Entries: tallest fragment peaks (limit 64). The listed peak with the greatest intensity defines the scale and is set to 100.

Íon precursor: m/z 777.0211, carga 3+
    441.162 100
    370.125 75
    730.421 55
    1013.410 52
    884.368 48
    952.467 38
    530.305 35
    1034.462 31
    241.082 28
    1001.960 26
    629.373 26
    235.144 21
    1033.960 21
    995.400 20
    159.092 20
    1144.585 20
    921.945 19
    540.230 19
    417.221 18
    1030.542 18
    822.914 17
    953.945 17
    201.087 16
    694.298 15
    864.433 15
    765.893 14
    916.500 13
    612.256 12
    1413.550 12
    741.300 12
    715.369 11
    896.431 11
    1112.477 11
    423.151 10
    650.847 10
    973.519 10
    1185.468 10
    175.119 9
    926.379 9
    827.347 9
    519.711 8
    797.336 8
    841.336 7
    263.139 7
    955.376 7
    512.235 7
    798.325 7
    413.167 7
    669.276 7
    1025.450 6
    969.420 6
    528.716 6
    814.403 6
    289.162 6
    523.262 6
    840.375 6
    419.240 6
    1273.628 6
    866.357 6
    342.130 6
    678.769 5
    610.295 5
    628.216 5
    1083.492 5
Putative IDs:
1. RVYC[Carbamidomethyl]DM[Oxidation]NTENGGWTVIQNR - 0.99
PTMs: carbamidomethylation on C4 and oxidation on M6; Precursor error: +1.7 ppm; Explained intensity: 29%; Cleavages seen: 15 of 18; Protein's organism: Homo sapiens; Peptide ends: one end was not made by the enzyme
Ions assigned:
| m/z | ion |
|---|---|
| 159.092 | immonium W |
| 175.119 | y1+ |
| 289.162 | y2+ |
| 417.221 | y3+ |
| 419.240 | b3+ |
| 519.711 | b8-H2O++ |
| 528.716 | b8++ |
| 530.305 | y4+ |
| 629.373 | y5+ |
| 678.769 | b11++ |
| 694.298 | b5+ |
| 730.421 | y6+ |
| 841.336 | b6+ |
| 916.500 | y7+ |
| 955.376 | b7+ |
| 973.519 | y8+ |
| 1030.542 | y9+ |
| 1144.585 | y10+ |
| 1185.468 | b9+ |
| 1273.628 | y11+ |
| 1413.550 | b12+ |

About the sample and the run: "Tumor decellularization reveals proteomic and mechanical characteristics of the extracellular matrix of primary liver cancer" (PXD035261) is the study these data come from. The material is from Homo sapiens. Proteins were cut into peptides with trypsin. Peptides were fragmented with HCD and the spectra were recorded on Orbitrap Fusion Lumos.